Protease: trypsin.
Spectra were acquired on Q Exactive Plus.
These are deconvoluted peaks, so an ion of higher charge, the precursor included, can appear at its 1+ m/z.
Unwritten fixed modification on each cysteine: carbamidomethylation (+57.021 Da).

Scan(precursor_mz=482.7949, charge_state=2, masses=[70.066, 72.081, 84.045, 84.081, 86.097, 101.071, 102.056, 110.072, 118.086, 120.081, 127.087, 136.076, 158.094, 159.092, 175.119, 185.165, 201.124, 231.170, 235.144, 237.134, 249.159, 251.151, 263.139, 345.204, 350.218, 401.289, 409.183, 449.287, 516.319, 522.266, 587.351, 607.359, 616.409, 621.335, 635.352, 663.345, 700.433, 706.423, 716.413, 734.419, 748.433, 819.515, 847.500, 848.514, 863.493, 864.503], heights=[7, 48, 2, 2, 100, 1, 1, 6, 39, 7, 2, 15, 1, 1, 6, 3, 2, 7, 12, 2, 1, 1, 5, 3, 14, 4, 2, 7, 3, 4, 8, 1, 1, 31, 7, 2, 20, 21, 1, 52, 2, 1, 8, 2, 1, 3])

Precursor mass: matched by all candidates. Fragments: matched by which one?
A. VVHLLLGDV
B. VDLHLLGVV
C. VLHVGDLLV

VLHVGDLLV, option C.

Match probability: 98%
Fragment assignments: 86.097 L/I immonium | 734.419 b7 | 72.081 V immonium | 118.086 y1 | 621.335 b6 | 706.423 a7 | 350.218 b3 | 847.500 b8 | 449.287 b4 | 231.170 y2 | 110.072 H immonium | 185.165 a2 | 409.183 int. HVGD | 237.134 int. HV | 251.151 int. LH | 716.413 b7-H2O